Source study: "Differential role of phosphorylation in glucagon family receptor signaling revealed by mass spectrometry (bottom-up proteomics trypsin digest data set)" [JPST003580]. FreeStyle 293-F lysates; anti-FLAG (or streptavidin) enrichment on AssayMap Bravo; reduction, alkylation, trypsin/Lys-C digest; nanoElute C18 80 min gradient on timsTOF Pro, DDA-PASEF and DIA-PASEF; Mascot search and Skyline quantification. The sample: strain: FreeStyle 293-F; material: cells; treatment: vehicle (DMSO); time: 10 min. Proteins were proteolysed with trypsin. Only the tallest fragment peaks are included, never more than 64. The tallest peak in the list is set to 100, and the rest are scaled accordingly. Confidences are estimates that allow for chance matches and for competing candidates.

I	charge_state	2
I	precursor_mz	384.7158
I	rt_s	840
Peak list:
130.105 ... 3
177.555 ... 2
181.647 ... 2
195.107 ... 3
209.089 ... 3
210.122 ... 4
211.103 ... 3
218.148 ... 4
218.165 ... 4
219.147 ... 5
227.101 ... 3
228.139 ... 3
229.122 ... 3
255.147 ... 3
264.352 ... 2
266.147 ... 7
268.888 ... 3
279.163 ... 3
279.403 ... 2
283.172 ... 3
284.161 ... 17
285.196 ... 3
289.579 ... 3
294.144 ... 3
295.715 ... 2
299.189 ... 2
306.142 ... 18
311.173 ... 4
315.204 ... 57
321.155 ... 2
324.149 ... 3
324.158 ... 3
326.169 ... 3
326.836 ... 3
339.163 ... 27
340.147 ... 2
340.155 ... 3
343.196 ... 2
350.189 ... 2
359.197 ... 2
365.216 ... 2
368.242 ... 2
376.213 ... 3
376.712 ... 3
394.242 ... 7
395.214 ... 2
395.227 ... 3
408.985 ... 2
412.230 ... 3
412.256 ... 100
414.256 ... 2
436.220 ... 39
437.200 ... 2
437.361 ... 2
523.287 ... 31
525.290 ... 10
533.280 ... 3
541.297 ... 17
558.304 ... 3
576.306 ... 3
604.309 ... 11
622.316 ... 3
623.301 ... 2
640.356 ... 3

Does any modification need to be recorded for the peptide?
Nope.

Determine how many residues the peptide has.
Residues: 7.

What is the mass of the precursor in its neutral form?
From (m/z − 1.00728) × 2 we get 767.417 Da.

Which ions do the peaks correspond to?
218.148 y2 | 315.204 y3 | 412.256 y4 | 541.297 y5 | 640.356 y6 | 622.316 b6 | 394.242 y4-H2O | 395.227 y4-NH3 | 523.287 y5-H2O | 210.122 b2-H2O | 339.163 b3-H2O | 340.147 b3-NH3 | 436.220 b4-H2O | 437.200 b4-NH3 | 533.280 b5-H2O | 604.309 b6-H2O | 227.101 int. EP | 266.147 int. PPA | 326.169 int. VEP

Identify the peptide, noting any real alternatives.
QVEPPAK
Posterior probability: 0.99
Other candidates: none close

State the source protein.
Elongation factor 1-delta (EEF1D, P29692), residues 137 to 143.

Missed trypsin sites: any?
Missed cleavages: none.

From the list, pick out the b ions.
b6.

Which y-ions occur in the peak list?
y2, y3, y4, y5 and y6.